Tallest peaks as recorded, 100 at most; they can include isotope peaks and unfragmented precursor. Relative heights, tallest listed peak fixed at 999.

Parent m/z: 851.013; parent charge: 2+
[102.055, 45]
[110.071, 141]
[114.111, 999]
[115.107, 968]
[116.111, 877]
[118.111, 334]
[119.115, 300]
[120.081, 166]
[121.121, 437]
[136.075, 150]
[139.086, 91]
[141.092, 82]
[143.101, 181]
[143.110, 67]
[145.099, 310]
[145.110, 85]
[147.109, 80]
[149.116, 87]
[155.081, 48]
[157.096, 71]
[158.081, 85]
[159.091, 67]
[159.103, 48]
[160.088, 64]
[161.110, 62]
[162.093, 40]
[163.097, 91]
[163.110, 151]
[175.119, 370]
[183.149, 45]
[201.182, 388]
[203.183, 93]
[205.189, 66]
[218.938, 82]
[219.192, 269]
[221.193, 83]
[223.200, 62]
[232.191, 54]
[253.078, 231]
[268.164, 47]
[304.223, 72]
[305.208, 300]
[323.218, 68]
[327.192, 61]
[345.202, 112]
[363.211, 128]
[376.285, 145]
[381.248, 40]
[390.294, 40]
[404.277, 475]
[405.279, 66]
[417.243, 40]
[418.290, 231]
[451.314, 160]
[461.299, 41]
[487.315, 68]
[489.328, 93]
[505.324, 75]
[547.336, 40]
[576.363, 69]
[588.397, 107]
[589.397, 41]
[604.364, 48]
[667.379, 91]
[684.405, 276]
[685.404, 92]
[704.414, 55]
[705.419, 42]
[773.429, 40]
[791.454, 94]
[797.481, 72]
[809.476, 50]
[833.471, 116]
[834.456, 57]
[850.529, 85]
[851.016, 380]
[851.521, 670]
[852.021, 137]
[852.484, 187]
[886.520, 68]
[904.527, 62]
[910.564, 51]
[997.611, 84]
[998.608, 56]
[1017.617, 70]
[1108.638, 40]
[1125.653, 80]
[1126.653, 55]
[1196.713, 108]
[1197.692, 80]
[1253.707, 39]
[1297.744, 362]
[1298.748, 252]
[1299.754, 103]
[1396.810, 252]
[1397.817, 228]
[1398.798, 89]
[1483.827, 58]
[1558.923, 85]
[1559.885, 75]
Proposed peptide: [+304.2054]-VTAQSIIPGILER (prob. 0.99)
Mods: an iTRAQ 8-plex tag on the N-terminus; Monoisotopic mass: 1700.0139 Da; Matched intensity: 51%; Protein: Clu domain-containing protein (C7M84_025309, A0A3R7MN88); Protein positions: 487-499; Taxon: Penaeus vannamei; Order not shown by the fragments: P8-I10, L11-E12
Ions assigned: immonium E at 102.055, reporter ion at 114.111, reporter ion at 115.107, reporter ion at 116.111, reporter ion at 118.111, reporter ion at 119.115, reporter ion at 121.121, y1 at 175.119, int. IPG at 268.164, cleaved tag at 305.208, a1 at 376.285, int. IIPG at 381.248, b1 at 404.277, b1 isotope at 405.279, y3 at 417.243, b2-H2O at 487.315, b2 at 505.324, b3 at 576.363, y6-NH3 at 667.379, y6 at 684.405, y6 isotope at 685.404, b4 at 704.414, b4 isotope at 705.419, b5-H2O at 773.429, b5 at 791.454, y7 at 797.481, b6-H2O at 886.520, b6 at 904.527, y8 at 910.564, y9 at 997.611, y9 isotope at 998.608, b7 at 1017.617, y10-NH3 at 1108.638, y10 at 1125.653, y10 isotope at 1126.653, y11 at 1196.713, y12 at 1297.744, y12 isotope at 1298.748, y12 2nd isotope at 1299.754

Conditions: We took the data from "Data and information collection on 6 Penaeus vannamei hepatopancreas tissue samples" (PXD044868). The sample is from Penaeus vannamei. Experimental condition: material: hepatopancreas; treatment: white spot syndrome virus infection; time: 12 h post infection. The sample was digested using trypsin. Instrument = Q Exactive HF.